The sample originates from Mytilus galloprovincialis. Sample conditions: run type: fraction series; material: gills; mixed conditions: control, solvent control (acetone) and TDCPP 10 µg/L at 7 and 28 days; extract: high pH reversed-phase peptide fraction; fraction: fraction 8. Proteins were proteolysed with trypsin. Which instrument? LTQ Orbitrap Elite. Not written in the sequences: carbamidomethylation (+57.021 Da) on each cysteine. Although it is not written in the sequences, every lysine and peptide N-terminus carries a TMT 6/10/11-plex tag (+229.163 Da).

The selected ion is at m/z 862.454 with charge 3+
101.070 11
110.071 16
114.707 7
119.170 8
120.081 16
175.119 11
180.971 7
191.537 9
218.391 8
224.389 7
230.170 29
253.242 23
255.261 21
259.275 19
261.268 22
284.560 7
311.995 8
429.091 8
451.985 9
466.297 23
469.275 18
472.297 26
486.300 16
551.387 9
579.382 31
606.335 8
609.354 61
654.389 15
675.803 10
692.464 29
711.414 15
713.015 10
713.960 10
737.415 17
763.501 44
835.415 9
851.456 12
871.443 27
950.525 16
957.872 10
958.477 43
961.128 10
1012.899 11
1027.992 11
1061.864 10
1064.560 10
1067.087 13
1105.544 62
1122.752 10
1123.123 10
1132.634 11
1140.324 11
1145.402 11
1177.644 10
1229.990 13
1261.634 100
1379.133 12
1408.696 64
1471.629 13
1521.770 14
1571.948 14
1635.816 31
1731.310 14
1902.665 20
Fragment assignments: 175.12 is y1 +R | 486.30 is y4 +PLT | 654.39 is y6 +PA | 711.41 is y7 +G | 871.44 is y8 +C | 958.48 is y9 +S | 1105.54 is y10 +F | 1261.63 is y12 +GV | 1408.70 is y13 +F | 1521.77 is y14 +L | 1635.82 is y15 +N | 472.30 is b2 +LE | 609.35 is b3 +H | 737.42 is b4 +Q | 851.46 is b5 +N | 950.53 is b6 +V | 1064.56 is b7 +N | 1177.64 is b8 +L | 469.28 is y4-NH3 | 101.07 is imm(Q) | 110.07 is imm(H) | 120.08 is imm(F) | 230.17 is intact tag
Sequence: LEHQNVNLFGVFSCGPAPLTR (confidence 99%)
Elemental formula: C113[13C]4H182N31[15N]O32S | Theoretical neutral mass: 2584.3423 Da | Intensity explained: 54% | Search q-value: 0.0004 | Protein's organism: Mytilus galloprovincialis | Residues the ladder does not order: L1-E2, G10-V11, P16-A17, P18-T20